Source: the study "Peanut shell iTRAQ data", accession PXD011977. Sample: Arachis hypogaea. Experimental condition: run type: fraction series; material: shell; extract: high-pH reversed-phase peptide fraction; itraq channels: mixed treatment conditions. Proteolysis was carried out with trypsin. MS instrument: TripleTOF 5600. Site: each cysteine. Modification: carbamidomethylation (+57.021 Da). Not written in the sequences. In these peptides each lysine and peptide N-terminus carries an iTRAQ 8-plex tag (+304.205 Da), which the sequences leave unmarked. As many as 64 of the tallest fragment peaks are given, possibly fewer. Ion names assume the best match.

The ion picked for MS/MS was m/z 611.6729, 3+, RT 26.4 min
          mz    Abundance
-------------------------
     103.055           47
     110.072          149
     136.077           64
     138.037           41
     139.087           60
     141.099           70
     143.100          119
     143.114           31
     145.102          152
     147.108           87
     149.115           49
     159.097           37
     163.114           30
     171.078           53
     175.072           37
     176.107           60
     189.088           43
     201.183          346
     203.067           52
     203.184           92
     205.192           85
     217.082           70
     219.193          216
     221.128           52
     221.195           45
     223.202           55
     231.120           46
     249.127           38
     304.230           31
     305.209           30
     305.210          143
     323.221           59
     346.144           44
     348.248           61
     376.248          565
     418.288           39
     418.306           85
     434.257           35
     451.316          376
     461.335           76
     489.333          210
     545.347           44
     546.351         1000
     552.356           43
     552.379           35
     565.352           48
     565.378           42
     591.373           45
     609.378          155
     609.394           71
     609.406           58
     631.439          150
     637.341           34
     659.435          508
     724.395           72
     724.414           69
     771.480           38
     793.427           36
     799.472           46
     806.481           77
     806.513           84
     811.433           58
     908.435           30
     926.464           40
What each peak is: internal DS-CO at 175.072, internal TD-CO at 189.088, internal DS at 203.067, internal TD at 217.082, tag ion at 305.210, a1 at 348.248, b1 at 376.248, y1 at 451.316, a2 at 461.335, b2 at 489.333, b3 at 546.351, y2 at 552.356, y3-H2O at 591.373, y3 at 609.394, a4 at 631.439, b4 at 659.435, y4 at 724.414, y5-H2O at 793.427, b5 at 806.513, y5 at 811.433, y6 at 926.464
Top candidate: ALGIFTDSDGTK, 99%
Monoisotopic mass: 1832.0141 Da | Intensity explained: 55% | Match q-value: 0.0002 | Observed mass: 1831.997 Da | Order not fixed by the main ion series: none